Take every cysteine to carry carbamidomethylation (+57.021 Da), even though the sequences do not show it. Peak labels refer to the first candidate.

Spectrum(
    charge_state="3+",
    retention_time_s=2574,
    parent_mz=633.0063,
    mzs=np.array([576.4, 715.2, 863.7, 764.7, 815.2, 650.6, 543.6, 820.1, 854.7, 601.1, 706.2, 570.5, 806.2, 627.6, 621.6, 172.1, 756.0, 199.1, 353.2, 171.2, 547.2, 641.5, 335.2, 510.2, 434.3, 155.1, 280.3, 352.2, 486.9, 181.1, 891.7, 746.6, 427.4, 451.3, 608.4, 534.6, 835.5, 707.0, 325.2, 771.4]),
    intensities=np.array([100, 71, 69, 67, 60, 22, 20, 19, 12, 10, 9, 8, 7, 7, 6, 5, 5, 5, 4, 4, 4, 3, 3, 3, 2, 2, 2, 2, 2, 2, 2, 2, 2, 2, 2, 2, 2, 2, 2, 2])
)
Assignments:
835.5	y7
486.9	y8(2+)
543.6	y9(2+)
601.1	y10(2+)
650.6	y11(2+)
715.2	y12(2+)
764.7	y13(2+)
815.2	y14(2+)
863.7	y15(2+)
576.4	y15(3+)
172.1	b2
641.5	y11-H2O(2+)
706.2	y12-H2O(2+)
854.7	y15-H2O(2+)
155.1	b2-NH3
352.2	b4-H2O
353.2	b4-NH3
Proposed sequence: GNPTVEVDLHTAKGRFR
Confidence: 99%
Other contenders: none
Chemical formula: C82H133N27O25
Bond coverage: 9 of 16
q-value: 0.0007
From protein: Beta-enolase (ENO3, A0ABM5EJR9)
Measured neutral mass: 1895.997 Da
Stretches of unproven order: G1-N2, T11-R17

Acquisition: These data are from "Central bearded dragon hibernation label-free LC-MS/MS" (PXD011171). Organism: Pogona vitticeps. Proteolysis: trypsin. Note that the instrument was Orbitrap Fusion Lumos. Fragments were measured at unit resolution, so match them within 0.5 m/z.